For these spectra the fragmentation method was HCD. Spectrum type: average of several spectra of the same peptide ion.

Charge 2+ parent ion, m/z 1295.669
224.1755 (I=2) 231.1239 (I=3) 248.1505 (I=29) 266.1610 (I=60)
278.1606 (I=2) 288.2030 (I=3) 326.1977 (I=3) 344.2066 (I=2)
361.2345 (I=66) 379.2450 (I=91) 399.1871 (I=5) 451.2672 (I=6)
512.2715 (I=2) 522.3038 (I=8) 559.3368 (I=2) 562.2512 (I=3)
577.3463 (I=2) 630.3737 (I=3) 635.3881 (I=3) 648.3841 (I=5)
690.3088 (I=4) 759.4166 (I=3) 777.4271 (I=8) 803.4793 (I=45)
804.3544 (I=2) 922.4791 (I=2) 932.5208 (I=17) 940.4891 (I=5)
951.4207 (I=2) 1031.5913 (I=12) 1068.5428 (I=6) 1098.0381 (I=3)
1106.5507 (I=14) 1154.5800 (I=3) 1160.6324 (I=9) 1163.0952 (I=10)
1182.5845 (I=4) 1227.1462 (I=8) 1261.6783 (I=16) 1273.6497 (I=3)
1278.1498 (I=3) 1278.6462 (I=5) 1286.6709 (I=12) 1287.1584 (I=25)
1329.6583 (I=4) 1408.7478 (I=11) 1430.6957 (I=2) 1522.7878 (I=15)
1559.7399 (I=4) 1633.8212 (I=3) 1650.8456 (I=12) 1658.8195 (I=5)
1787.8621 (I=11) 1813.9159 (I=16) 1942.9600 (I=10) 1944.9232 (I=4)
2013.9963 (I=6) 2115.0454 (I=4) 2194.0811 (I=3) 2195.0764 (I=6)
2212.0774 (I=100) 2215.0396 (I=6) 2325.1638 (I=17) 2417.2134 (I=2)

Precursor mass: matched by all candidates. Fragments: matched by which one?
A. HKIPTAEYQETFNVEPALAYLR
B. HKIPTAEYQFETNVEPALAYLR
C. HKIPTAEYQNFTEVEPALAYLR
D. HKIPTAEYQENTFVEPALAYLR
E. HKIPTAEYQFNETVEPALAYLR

The answer is C.

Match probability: 99%
Annotation:
288.2030 → y2 +LR
451.2672 → y3 +Y
522.3038 → y4 +A
635.3881 → y5 +L
803.4793 → y7 +PA
932.5208 → y8 +E
1031.5913 → y9 +V
1160.6324 → y10 +E
1261.6783 → y11 +T
1408.7478 → y12 +F
1522.7878 → y13 +N
1650.8456 → y14 +Q
1813.9159 → y15 +Y
1942.9600 → y16 +E
2013.9963 → y17 +A
2115.0454 → y18 +T
2212.0774 → y19 +P
1106.5507 → y19^2
2325.1638 → y20 +I
1163.0952 → y20^2
1227.1462 → y21^2 +K
266.1610 → b2 +HK
379.2450 → b3 +I
577.3463 → b5 +PT
648.3841 → b6 +A
777.4271 → b7 +E
940.4891 → b8 +Y
1068.5428 → b9 +Q
1182.5845 → b10 +N
1329.6583 → b11 +F
1430.6957 → b12 +T
1559.7399 → b13 +E
1658.8195 → b14 +V
1787.8621 → b15 +E
1633.8212 → y14-17
2194.0811 → y19-18
2195.0764 → y19-17
1098.0381 → y19-17^2
1154.5800 → y20-17^2
248.1505 → b2-18
361.2345 → b3-18
559.3368 → b5-18
630.3737 → b6-18
759.4166 → b7-18
922.4791 → b8-18
1286.6709 → precursor-18^2
1287.1584 → precursor-17^2
399.1871 → int(PTAE)
562.2512 → int(PTAEY)
690.3088 → int(PTAEYQ)